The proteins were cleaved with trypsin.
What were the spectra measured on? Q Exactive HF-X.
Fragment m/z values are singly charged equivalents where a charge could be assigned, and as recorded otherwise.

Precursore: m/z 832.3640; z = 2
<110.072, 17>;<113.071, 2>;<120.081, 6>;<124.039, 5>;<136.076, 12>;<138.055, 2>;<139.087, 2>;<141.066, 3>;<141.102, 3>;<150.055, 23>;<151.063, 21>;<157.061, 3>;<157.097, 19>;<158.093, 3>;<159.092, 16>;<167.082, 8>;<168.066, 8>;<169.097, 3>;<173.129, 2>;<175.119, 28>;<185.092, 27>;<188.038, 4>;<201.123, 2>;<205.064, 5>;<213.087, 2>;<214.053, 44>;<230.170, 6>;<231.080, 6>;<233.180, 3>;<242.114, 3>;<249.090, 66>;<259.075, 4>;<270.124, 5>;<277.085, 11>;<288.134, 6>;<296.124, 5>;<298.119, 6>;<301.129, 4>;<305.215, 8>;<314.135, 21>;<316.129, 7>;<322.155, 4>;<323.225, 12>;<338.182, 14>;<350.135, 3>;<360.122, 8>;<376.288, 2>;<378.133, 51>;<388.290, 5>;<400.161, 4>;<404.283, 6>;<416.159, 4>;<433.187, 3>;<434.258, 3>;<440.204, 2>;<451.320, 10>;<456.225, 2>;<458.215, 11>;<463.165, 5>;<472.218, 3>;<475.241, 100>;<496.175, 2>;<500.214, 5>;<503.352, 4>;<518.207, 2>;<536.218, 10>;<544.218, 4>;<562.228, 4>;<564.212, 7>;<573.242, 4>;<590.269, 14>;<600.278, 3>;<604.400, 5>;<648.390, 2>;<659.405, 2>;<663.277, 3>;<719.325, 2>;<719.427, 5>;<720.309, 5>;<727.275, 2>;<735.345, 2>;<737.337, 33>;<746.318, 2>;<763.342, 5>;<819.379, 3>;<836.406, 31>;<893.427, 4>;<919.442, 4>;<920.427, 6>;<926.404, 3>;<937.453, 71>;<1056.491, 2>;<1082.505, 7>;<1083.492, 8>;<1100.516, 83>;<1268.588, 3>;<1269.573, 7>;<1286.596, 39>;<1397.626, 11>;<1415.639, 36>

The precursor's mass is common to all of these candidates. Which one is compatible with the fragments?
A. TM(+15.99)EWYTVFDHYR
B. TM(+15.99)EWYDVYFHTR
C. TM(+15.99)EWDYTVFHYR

Result: A, TM(+15.99)EWYTVFDHYR. Ion types: b and y; matched: 14 for A, 9 for B and 9 for C.

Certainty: 0.99
Assigned peaks: immonium H at 110.072; immonium F at 120.081; immonium Y at 136.076; y1-NH3 at 158.093; immonium W at 159.092; internal TV-CO at 173.129; y1 at 175.119; b2-CH4SO at 185.092; internal TV at 201.123; b2-H2O at 231.080; b2 at 249.090; internal M(+15.99)E-H2O at 259.075; internal M(+15.99)E at 277.085; internal EW-CO at 288.134; internal EW-H2O at 298.119; internal HY at 301.129; b3-CH4SO at 314.135; internal EW at 316.129; y2 at 338.182; a3 at 350.135; b3-H2O at 360.122; b3 at 378.133; internal FDH at 400.161; internal DHY at 416.159; y3-NH3 at 458.215; internal M(+15.99)EW at 463.165; y3 at 475.241; b4-CH4SO at 500.214; a4 at 536.218; b4 at 564.212; y4-NH3 at 573.242; y4 at 590.269; b5-CH4SO at 663.277; y5-H2O at 719.325; y5-NH3 at 720.309; b5 at 727.275; y5 at 737.337; y6-NH3 at 819.379; y6 at 836.406; y7-H2O at 919.442; y7-NH3 at 920.427; y7 at 937.453; y8-H2O at 1082.505; y8-NH3 at 1083.492; y8 at 1100.516; y9-H2O at 1268.588; y9-NH3 at 1269.573; y9 at 1286.596; y10-H2O at 1397.626; y10 at 1415.639